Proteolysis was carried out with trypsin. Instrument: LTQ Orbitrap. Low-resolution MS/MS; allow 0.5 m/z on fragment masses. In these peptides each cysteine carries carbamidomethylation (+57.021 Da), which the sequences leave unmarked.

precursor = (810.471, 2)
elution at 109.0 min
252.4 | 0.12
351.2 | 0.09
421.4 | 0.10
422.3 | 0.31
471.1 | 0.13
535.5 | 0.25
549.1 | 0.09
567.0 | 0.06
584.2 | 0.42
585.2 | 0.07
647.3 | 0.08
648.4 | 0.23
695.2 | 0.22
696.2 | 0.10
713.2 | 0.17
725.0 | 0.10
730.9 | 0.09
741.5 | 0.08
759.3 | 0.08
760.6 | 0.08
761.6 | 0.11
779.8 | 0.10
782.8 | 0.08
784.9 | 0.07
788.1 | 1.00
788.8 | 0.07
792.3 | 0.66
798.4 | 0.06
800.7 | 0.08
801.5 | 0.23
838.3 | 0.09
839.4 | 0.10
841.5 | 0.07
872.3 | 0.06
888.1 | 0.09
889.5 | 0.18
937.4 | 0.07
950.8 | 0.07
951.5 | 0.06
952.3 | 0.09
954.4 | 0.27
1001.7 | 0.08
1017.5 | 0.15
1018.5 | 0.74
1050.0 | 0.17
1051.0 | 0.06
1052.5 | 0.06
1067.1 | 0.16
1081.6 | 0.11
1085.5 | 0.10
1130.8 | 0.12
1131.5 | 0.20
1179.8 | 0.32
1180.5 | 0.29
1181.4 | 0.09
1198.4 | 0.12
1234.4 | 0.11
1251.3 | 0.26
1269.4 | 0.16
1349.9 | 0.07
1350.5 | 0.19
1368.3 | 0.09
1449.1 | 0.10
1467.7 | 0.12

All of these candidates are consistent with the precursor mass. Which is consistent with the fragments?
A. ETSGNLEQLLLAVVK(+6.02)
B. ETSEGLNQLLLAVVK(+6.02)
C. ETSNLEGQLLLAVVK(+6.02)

Candidate A. b and y ions with a match: 16 for A, 14 for B and 14 for C.

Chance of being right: 0.99
Fragment matches: 252.4: y2; 351.2: y3; 422.3: y4; 471.1: b5-H2O; 535.5: y5; 584.2: b6-H2O; 648.4: y6; 713.2: b7-H2O; 761.6: y7; 801.5: precursor-H2O²⁺; 841.5: b8-H2O; 889.5: y8; 954.4: b9-H2O; 1018.5: y9; 1085.5: b10; 1131.5: y10; 1180.5: b11-H2O; 1181.4: b11-H2O isotope; 1198.4: b11; 1269.4: b12; 1350.5: b13-H2O; 1467.7: b14